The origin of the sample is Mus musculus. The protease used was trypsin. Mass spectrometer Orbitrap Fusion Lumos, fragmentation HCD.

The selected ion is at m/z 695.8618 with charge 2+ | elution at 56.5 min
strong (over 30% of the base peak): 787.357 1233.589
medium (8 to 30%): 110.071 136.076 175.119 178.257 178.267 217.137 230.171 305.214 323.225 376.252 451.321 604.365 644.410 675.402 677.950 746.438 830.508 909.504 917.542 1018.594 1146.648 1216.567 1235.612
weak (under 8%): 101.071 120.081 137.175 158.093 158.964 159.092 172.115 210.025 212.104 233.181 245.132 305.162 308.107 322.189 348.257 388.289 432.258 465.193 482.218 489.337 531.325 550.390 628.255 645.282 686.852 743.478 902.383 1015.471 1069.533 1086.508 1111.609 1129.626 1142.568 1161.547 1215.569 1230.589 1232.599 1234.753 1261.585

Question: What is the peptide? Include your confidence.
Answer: (tmtpro)-ALDAAYC(cam)FR
Confidence: secure

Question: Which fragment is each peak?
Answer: {"120.08": "Imm-F", "136.08": "Imm-Y", "158.09": "y1-NH3", "175.12": "y1", "305.16": "y2-NH3", "305.21": "whole tag", "322.19": "y2", "348.26": "a1", "376.25": "b1", "465.19": "y3-NH3", "482.22": "y3", "489.34": "b2", "604.37": "b3", "628.26": "y4-NH3", "645.28": "y4", "675.40": "b4", "686.85": "precursor-H2O²⁺", "746.44": "b5", "787.36": "y6", "902.38": "y7", "909.50": "b6", "1015.47": "y8", "1069.53": "b7"}